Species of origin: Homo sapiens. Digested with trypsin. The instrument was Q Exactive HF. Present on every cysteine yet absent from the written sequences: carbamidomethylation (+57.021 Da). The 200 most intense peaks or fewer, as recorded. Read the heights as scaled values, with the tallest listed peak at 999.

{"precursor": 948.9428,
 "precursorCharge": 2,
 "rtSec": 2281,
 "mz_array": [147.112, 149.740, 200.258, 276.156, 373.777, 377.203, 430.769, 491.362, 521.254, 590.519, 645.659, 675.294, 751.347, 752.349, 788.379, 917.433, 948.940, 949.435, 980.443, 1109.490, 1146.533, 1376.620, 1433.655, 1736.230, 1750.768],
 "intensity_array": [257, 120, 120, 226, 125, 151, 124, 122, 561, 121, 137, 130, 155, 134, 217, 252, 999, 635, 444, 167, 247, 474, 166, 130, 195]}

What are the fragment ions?
| m/z | ion |
|---|---|
| 147.11 | y(1) |
| 276.16 | y(2) |
| 377.20 | y(3) |
| 521.25 | y(5) |
| 675.29 | b(6) |
| 751.35 | y(7) |
| 752.35 | y(7) isotope |
| 788.38 | b(7) |
| 917.43 | b(8) |
| 948.94 | p²⁺ |
| 949.44 | p²⁺ isotope |
| 980.44 | y(9) |
| 1109.49 | y(10) |
| 1146.53 | b(10) |
| 1376.62 | b(12) |
| 1433.66 | b(13) |
| 1750.77 | b(16) |

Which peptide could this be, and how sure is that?
TSNRSEIETQTEGSTEK - 0.99

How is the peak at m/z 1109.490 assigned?
The ion at m/z 1109.490 is y(10), corresponding to the last 10 residues (ETQTEGSTEK), charge 1+.

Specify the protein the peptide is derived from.
Optineurin (OPTN, Q96CV9), residues 268 to 284.

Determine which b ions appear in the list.
b6, b7, b8, b10, b12, b13 and b16.